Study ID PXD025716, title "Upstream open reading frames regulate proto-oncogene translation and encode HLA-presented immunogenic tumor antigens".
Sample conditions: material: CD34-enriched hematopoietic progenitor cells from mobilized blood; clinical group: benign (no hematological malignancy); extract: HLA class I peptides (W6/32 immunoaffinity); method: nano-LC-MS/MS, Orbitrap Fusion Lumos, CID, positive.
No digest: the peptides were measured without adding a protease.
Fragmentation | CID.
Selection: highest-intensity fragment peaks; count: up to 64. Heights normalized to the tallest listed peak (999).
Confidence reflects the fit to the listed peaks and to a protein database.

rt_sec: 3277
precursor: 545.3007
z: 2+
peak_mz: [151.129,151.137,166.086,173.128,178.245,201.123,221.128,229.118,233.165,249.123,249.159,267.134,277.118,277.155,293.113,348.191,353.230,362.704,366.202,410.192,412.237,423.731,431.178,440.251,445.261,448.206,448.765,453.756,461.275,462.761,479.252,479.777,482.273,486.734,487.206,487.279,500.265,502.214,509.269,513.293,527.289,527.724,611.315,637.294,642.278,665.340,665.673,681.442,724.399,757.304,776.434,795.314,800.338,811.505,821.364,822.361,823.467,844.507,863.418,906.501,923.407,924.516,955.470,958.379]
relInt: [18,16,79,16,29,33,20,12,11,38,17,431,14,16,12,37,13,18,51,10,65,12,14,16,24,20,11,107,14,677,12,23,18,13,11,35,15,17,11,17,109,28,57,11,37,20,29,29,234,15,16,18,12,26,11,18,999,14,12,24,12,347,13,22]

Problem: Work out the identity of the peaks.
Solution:
166.086  y(1) +F
267.134  y(2) +T
366.202  y(3) +V
353.230  b(3) +RPV
482.273  b(4) +E
611.315  b(5) +E
724.399  b(6) +I
362.704  b(6)^2
823.467  b(7) +V
412.237  b(7)^2
924.516  b(8) +T
462.761  b(8)^2
249.123  y(2)-18
348.191  y(3)-18
461.275  y(4)-18
906.501  b(8)-18
453.756  b(8)-18^2
173.128  internal VT-28
201.123  internal VT
229.118  internal VE

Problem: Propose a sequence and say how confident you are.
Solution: RPVEEIVTF
Assignment confidence: firm, 99%

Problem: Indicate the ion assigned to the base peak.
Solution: At m/z 823.467: b(7), corresponding to the first 7 residues (RPVEEIV), charge 1+.